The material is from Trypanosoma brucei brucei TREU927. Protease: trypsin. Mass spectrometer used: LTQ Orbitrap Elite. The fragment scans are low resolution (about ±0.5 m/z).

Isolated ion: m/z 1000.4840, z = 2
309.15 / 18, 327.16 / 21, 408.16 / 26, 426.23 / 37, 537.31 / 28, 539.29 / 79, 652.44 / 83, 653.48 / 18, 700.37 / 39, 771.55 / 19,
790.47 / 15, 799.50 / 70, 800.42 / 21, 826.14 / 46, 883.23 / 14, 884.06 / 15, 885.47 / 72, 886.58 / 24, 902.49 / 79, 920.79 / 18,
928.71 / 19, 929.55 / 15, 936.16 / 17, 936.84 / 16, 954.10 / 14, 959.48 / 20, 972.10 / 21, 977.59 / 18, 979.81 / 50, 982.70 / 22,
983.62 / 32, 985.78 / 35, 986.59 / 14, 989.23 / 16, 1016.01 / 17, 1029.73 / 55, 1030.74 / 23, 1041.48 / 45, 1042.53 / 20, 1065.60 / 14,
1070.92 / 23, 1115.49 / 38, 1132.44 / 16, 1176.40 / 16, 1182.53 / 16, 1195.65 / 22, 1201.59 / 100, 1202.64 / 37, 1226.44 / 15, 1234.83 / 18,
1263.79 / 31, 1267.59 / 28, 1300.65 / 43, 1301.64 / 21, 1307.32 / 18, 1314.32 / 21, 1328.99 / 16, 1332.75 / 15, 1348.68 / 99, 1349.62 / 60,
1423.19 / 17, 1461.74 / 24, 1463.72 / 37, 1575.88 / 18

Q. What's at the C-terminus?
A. That is lysine (K).

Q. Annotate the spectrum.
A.
mz,ion
537.31,y5
700.37,y6 +Y
885.47,y8 +NA
1041.48,y10 +GV
1201.59,y11 +C[+57.0215]
1348.68,y12 +F
1461.74,y13 +L
327.16,b3 +[-17.0265]-QSQ
426.23,b4 +V
539.29,b5 +L
652.44,b6 +L
799.50,b7 +F
959.48,b8 +C[+57.0215]
1115.49,b10 +GV
1300.65,b12 +NA
1463.72,b13 +Y
936.16,y17-H2O++
309.15,b3-H2O
408.16,b4-H2O or y4
771.55,y7 or a7
653.48,b6 isotope
800.42,b7 isotope
886.58,y8 isotope
1042.53,y10 isotope
1202.64,y11 isotope
1301.64,b12 isotope
1349.62,y12 isotope

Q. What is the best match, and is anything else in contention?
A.
- [-17.0265]-QSQVLLFC[+57.0215]GVNAYEFGGK (0.99)

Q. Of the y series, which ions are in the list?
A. y5, y6, y8, y10, y11, y12 and y13.

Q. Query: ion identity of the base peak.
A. Assignment for m/z 1201.59: y11, i.e. the last 11 residues (CGVNAYEFGGK), charge 1+.